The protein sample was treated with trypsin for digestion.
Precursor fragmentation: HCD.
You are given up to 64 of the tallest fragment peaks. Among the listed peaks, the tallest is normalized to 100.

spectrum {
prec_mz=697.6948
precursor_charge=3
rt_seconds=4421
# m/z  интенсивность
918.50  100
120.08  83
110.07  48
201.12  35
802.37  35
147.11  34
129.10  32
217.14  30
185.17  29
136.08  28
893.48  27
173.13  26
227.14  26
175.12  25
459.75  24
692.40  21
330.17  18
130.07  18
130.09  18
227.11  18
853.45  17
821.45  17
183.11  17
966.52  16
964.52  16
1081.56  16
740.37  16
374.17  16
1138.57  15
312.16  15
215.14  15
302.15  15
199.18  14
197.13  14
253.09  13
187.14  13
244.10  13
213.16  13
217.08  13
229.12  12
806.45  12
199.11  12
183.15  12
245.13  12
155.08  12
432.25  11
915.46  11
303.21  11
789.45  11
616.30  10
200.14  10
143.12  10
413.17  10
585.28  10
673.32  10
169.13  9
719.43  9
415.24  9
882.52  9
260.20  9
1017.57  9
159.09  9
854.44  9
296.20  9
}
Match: MLSEIGSVENIPEFIEGVK - possible; else MLSEIGSVENIPEFLEGVK - possible
The I/L forms fit the peaks equally well.
Precursor neutral mass: 2090.063 Da
Assignments, taking the likeliest candidate:
y(8) 918.50
immonium F 120.08
y(1) 147.11
y(1)-H2O 129.10
a(2) 217.14
y(8)²⁺ 459.75
y(6) 692.40
int(LSE) 330.17
y(1)-NH3 130.09
y(7) 821.45
int(PEF) 374.17
int(LSE-H2O) 312.16
b(2) 245.13
y(4) 432.25
y(17)-NH3²⁺ 915.46
y(3) 303.21
int(PEFIEG) 673.32